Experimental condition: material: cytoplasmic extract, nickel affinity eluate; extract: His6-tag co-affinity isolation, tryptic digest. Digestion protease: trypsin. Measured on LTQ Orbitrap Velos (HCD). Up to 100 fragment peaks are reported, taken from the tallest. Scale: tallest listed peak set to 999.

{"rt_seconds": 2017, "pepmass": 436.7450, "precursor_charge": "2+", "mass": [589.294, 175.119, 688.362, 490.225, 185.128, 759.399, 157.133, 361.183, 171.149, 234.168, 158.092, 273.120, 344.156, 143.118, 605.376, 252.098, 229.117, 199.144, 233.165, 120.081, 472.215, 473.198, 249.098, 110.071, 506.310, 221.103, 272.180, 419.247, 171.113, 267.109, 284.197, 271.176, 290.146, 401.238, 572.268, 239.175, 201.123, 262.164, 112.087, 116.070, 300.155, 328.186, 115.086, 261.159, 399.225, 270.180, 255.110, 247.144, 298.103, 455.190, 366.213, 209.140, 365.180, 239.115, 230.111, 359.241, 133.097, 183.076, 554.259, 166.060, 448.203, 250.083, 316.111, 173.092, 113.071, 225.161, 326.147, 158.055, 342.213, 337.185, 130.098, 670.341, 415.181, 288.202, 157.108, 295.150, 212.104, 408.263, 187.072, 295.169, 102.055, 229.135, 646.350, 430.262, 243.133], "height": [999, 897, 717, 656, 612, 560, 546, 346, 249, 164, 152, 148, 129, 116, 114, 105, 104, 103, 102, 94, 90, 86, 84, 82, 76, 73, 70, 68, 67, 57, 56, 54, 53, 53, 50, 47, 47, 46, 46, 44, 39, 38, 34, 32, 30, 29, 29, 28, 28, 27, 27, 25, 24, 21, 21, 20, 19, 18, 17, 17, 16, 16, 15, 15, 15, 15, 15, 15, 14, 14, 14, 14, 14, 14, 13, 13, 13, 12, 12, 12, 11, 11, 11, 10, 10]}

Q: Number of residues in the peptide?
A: Residues: 8.

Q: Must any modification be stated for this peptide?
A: Negative.

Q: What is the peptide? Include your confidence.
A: LAVVEADR
Chance of being right: 0.99
Could also be: none in contention

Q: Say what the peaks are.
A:
  589.294 y5+
  175.119 y1+
  688.362 y6+
  490.225 y4+
  185.128 b2+
  759.399 y7+
  157.133 a2+
  361.183 y3+
  171.149 internal VV-CO
  158.092 y1-NH3+
  273.120 y2-NH3+
  344.156 y3-NH3+
  143.118 internal AV-CO
  229.117 internal VE
  199.144 internal VV
  472.215 y4-H2O+
  473.198 y4-NH3+
  171.113 internal AV
  284.197 b3+
  290.146 y2+
  572.268 y5-NH3+
  201.123 internal VE-CO
  112.087 immonium R-NH3
  300.155 internal VEA
  328.186 internal VVE
  399.225 internal AVVE
  270.180 internal AVV
  298.103 internal EAD-H2O
  316.111 internal EAD
  415.181 internal VEAD
  157.108 y1-H2O+
  295.150 y5++
  187.072 internal AD
  102.055 immonium E